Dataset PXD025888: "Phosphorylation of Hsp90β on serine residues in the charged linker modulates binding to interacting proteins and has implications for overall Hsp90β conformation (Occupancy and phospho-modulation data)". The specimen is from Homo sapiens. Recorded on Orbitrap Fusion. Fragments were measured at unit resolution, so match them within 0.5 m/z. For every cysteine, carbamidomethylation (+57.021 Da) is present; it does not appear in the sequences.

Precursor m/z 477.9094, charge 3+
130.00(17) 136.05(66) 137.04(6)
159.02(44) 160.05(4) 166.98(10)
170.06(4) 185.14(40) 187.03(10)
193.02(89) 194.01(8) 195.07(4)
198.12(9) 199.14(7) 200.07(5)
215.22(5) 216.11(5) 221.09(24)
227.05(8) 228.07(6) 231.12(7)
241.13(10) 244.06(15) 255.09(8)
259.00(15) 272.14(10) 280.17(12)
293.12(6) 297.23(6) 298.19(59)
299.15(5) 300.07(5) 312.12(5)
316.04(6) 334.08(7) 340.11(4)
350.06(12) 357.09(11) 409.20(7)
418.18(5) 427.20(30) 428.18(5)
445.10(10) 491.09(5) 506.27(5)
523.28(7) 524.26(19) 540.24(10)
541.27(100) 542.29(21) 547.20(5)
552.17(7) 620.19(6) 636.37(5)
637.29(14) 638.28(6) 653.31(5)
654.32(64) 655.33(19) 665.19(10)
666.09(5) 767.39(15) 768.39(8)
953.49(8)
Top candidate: GYEEWLLNEIR[Label:13C(6)15N(4)]
How sure: 99%
Chemical formula: C59[13C]6H96N12[15N]4O20; Monoisotopic mass: 1430.7069 Da; Mass error: -0.4 ppm; Intensity explained: 70%; Residues whose order the peaks leave open: G1-Y2
Fragment assignments: 136.05 is Y immonium; 159.02 is W immonium; 185.14 is y1+; 193.02 is a2+; 221.09 is b2+; 280.17 is y2-H2O+; 298.19 is y2+; 350.06 is b3+; 409.20 is y3-H2O+; 427.20 is y3+; 428.18 is y3+ iso1; 523.28 is y4-H2O+; 524.26 is y4-NH3+; 541.27 is y4+; 542.29 is y4+ iso1; 637.29 is y5-NH3+; 638.28 is y5-NH3+ iso1; 654.32 is y5+; 655.33 is y5+ iso1; 665.19 is b5+; 666.09 is b5+ iso1; 767.39 is y6+; 768.39 is y6+ iso1; 953.49 is y7+